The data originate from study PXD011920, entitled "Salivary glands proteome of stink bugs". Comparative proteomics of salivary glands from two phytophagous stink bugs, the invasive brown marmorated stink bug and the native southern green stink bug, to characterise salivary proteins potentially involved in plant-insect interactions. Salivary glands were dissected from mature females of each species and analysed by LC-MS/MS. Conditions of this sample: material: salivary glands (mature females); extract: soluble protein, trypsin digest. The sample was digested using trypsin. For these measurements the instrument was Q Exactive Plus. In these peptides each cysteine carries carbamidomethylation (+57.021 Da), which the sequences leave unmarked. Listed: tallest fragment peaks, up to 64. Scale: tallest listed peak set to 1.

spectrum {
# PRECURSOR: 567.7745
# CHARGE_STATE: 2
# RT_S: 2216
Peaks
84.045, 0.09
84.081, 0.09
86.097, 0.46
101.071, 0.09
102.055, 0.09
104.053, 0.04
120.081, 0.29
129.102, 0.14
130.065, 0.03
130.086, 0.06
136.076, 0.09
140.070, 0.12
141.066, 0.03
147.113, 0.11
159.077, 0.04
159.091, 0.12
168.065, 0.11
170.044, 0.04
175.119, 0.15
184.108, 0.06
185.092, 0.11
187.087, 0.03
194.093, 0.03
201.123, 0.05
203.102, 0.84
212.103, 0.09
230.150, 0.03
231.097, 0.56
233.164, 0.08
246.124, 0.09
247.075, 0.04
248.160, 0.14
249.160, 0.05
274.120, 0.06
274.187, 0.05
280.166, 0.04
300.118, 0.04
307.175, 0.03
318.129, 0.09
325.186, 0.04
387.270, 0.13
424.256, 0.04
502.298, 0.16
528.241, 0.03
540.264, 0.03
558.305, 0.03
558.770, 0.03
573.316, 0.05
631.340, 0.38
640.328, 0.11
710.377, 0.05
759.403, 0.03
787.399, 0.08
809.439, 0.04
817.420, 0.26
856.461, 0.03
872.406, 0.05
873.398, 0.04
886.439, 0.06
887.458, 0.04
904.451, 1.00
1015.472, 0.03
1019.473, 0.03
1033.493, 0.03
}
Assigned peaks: 84.045 is immonium E-18; 86.097 is immonium L/I; 102.055 is immonium E; 159.091 is immonium W; 175.119 is y(1); 203.102 is a(2); 231.097 is b(2); 246.124 is int. SW-28; 274.120 is int. SW; 274.187 is y(2); 300.118 is b(3)-18; 318.129 is b(3); 387.270 is y(3); 502.298 is y(4); 558.770 is precursor-18^2+; 631.340 is y(5); 817.420 is y(6); 886.439 is y(7)-18; 904.451 is y(7); 1033.493 is y(8)
Likeliest peptide: TESWEDLVR
Certainty: confident, 99%
Elemental formula: C49H75N13O18
Calculated monoisotopic mass: 1133.5353 Da
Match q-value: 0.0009
Residues whose order the peaks leave open: none